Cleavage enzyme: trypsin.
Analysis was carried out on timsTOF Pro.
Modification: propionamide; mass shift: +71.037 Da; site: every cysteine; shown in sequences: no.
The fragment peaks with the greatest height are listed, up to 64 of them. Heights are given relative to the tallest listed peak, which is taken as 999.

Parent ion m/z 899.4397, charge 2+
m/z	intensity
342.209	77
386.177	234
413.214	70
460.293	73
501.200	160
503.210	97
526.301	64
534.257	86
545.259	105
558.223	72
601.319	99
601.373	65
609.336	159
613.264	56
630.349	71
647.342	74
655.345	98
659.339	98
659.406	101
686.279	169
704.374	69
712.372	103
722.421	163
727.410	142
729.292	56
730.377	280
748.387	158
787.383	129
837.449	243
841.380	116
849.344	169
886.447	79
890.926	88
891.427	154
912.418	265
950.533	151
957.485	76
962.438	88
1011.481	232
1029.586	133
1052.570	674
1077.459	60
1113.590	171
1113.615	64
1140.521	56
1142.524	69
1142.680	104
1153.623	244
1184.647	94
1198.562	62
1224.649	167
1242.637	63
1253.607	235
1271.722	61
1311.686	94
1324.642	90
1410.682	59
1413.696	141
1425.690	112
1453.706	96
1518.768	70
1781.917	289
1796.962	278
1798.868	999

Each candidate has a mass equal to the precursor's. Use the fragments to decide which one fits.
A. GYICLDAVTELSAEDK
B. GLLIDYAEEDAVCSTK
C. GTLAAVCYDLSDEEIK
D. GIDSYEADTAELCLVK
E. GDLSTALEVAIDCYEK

GDLSTALEVAIDCYEK, candidate E.

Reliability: 99%
Marked peaks:
- 545.259: b6
- 613.264: y4
- 787.383: b8
- 841.380: y6
- 886.447: b9
- 890.926: prec-NH3^2
- 891.427: prec-NH3^2 iso1
- 912.418: y7
- 957.485: b10
- 1011.481: y8
- 1052.570: b11-H2O
- 1140.521: y9
- 1253.607: y10
- 1324.642: y11
- 1425.690: y12